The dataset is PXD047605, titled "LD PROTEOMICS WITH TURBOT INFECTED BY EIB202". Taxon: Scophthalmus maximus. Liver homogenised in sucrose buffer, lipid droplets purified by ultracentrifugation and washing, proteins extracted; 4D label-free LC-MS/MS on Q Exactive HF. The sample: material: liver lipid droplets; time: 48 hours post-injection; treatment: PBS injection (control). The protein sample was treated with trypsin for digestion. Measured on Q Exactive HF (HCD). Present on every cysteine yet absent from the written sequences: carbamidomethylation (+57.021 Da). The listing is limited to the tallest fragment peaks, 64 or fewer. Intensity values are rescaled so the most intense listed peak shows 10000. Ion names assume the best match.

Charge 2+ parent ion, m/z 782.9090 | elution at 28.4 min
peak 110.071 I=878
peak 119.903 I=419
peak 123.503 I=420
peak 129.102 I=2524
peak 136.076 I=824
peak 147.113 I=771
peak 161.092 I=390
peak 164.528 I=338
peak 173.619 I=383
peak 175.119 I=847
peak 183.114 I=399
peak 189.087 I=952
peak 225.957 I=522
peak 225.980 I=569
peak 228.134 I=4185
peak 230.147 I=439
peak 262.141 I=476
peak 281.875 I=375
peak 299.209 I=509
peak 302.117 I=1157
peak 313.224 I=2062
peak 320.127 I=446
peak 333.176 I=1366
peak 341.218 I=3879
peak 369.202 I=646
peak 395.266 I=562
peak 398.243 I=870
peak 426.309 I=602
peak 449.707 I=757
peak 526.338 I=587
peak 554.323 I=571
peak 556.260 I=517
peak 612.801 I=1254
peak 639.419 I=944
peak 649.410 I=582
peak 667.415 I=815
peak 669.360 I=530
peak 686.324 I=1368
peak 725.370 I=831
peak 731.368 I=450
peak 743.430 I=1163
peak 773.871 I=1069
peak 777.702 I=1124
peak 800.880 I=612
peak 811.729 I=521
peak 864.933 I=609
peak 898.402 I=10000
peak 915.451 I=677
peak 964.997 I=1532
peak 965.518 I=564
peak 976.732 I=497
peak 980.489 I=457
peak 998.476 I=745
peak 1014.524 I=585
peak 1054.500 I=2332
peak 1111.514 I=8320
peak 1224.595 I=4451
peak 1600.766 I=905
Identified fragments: 110.071 is immonium H, 161.092 is int. ST-CO, 175.119 is y1, 189.087 is int. ST, 228.134 is b3, 313.224 is a4, 341.218 is b4, 369.202 is y3, 449.707 is y8^2, 556.260 is y11^2, 612.801 is y12^2, 639.419 is a8, 649.410 is b8-H2O, 667.415 is b8, 686.324 is y6, 898.402 is y8, 1054.500 is y10, 1111.514 is y11, 1224.595 is y12
Peptide: GGLIIGGVPDSTEHGR [0.99]
Mods: none | Molecular formula: C66H109N21O23 | Calculated mass: 1563.8005 Da | Error: +1.9 ppm | Matched intensity: 62% | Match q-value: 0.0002 | Precursor neutral mass: 1563.803 Da